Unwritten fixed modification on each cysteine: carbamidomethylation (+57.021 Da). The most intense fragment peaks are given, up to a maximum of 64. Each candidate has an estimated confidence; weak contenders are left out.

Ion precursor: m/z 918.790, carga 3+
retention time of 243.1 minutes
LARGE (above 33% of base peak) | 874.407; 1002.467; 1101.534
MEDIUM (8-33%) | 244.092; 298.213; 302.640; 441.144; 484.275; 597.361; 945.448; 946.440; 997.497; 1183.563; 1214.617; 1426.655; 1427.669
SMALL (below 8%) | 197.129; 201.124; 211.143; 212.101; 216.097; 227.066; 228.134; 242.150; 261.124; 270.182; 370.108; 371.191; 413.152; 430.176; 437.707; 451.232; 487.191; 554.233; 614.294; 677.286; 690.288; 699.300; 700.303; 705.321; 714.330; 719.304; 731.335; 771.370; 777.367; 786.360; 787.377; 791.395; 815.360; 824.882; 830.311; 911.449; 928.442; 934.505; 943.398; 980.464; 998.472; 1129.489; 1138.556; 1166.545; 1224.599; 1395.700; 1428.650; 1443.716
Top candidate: IALADLNNDGWQDLLVGAPYYFER selected as M+1
Match confidence: 85%
Elemental formula: C127H185N31O38 | Share of listed intensity explained: 72% | From protein: Integrin alpha-3 (ITGA3, P26006) | Residues: 311-334 | Organism: Homo sapiens | Measured neutral mass: 2753.348 Da (M+1 peak) | Stretches of unproven order: I1-L3, A4-D5, N7-G10, Q12-D13, P19-Y20, F22-R24
Fragment assignments: 451.232 is y3; 614.294 is y4; 874.407 is y6; 437.707 is y6^2+; 945.448 is y7; 1002.467 is y8; 1101.534 is y9; 1214.617 is y10; 298.213 is b3; 484.275 is b5; 597.361 is b6; 997.497 is b10; 1183.563 is b11; 1426.655 is b13; 980.464 is b10-NH3; 1166.545 is b11-NH3; 216.097 is int(QD-CO); 228.134 is int(LN); 244.092 is int(QD); 261.124 is int(PY); 270.182 is int(LVG); 371.191 is int(ALAD); 487.191 is int(DGWQ); 1427.669 is b13 M+1

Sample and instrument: The sample originates from Homo sapiens. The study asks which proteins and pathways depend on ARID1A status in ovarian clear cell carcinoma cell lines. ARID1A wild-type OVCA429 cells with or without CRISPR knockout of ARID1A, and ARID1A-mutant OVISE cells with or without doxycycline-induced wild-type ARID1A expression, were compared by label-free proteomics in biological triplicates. Sample conditions: strain: OVISE; material: cultured cells; genotype: ARID1A mutant with tet-inducible wild-type ARID1A; treatment: vehicle (DMSO); time: 96 h; medium: RPMI 1640 with 10% fetal calf serum. MS2 fragmentation method: HCD.